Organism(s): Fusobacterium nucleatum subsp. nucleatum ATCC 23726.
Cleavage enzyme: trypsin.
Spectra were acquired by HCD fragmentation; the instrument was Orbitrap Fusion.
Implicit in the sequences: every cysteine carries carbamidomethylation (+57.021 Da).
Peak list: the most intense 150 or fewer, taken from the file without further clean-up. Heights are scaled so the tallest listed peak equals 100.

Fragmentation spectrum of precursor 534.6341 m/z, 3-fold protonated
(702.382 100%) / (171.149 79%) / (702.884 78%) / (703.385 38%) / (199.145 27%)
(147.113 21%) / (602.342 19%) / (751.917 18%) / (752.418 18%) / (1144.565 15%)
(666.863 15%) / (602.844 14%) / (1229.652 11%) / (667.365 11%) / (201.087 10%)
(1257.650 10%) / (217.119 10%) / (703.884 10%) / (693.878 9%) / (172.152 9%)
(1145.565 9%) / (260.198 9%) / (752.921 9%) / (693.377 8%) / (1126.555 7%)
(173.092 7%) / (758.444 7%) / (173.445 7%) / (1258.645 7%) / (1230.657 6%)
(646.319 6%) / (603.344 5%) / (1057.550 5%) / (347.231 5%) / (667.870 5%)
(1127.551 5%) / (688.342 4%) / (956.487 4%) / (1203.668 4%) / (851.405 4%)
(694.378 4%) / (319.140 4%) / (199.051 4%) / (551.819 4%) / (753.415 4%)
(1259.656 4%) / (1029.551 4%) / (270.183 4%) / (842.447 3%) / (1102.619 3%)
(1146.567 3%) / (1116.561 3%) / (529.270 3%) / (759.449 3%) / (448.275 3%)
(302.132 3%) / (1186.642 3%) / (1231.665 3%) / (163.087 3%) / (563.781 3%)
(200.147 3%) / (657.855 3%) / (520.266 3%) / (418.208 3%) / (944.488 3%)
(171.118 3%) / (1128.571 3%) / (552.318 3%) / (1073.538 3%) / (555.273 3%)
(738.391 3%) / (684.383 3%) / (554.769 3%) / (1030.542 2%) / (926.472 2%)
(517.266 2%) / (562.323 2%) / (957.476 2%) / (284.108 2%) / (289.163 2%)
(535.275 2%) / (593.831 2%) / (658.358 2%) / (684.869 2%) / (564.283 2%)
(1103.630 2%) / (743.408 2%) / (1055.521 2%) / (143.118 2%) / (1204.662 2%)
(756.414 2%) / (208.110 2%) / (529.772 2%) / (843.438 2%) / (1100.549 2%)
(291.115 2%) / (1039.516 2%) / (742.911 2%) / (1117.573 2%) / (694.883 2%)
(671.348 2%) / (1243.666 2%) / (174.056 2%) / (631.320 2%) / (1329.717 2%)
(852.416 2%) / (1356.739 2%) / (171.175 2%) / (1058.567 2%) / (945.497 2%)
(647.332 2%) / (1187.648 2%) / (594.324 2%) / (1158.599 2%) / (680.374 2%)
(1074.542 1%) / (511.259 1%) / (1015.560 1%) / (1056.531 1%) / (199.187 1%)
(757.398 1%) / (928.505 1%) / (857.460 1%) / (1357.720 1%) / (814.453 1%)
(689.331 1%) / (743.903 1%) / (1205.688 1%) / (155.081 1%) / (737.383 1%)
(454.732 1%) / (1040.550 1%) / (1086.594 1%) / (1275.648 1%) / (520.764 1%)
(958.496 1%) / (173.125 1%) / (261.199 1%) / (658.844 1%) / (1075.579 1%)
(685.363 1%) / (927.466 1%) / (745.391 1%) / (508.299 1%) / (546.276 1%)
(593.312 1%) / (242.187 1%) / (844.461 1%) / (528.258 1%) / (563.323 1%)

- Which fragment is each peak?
  y1 = 147.113; a2 = 171.149; a2+i = 172.152; int. AE-CO = 173.092; b2 = 199.145; b2+i = 200.147; int. AE = 201.087; a3 = 242.187; y2 = 260.198; y2+i = 261.199; b3 = 270.183; y3 = 347.231; y4 = 448.275; y9^2 = 508.299; y10^2 = 551.819; y10^2+i = 552.318; y5 = 562.323; y5+i = 563.323; y11-NH3^2 = 593.831; y11^2 = 602.342; y11^2+i = 602.844; y11^2+2i = 603.344; y12-H2O^2 = 657.855; y12-H2O^2+i = 658.358; y12^2 = 666.863; y12^2+i = 667.365; y12^2+2i = 667.870; y13-H2O^2 = 693.377; y13-NH3^2 = 693.878; y13-NH3^2+i = 694.378; y13-NH3^2+2i = 694.883; y13^2 = 702.382; y13^2+i = 702.884; y13^2+2i = 703.385; y13^2+3i = 703.884; y14-H2O^2 = 742.911; y14-NH3^2 = 743.408; y14^2 = 751.917; y14^2+i = 752.418; y14^2+2i = 752.921; y7 = 758.444; y7+i = 759.449; b8 = 844.461; y10 = 1102.619; y10+i = 1103.630; y11-NH3 = 1186.642; y11-NH3+i = 1187.648; y11 = 1203.668; y11+i = 1204.662

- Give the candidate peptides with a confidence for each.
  {"VVAETSTRPVNTSIK": "99%"}

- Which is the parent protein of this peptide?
  ABC transporter, solute-binding protein (HMPREF0397_0709, D5RBX4), residues 299 to 313.